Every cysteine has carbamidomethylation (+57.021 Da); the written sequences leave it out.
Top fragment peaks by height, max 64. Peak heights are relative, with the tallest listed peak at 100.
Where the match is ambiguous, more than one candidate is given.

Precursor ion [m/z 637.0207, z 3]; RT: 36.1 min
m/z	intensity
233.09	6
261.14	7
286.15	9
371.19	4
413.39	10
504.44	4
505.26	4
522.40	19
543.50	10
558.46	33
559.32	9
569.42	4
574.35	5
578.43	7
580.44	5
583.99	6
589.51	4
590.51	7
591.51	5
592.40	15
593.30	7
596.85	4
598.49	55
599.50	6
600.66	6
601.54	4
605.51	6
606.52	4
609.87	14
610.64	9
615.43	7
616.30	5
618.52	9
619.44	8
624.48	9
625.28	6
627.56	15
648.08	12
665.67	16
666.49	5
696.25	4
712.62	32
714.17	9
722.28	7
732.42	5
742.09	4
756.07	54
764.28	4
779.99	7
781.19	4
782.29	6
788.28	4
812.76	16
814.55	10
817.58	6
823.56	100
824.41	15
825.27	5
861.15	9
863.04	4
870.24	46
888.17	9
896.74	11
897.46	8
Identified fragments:
mz,ion
558.46,y4
413.39,y7++
598.49,y11++
712.62,y13++
756.07,y14++
812.76,y15++
870.24,y16++
286.15,b3
714.17,b7
861.15,y16-H2O++
648.08,y12++ or b13++
559.32,y4 13C
Shortlist:
* GIDLSQ[+0.9840]VPTGDPLGRVRK	highly likely, 85%
PTMs: deamidation on Q6
Molecular formula: C82H141N25O27
Precursor error: -1.4 ppm
Matched intensity: 39%
Taxon: Bacillus subtilis

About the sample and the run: Sample: Bacillus subtilis subsp. subtilis str. 168. Conditions of this sample: strain: 168 trp+; material: cells (intracellular proteins); extract: Lys-C digest; method: LTQ Orbitrap Elite, CID. Peptides were fragmented with CID. Expect fragment mass errors of up to 0.5 m/z.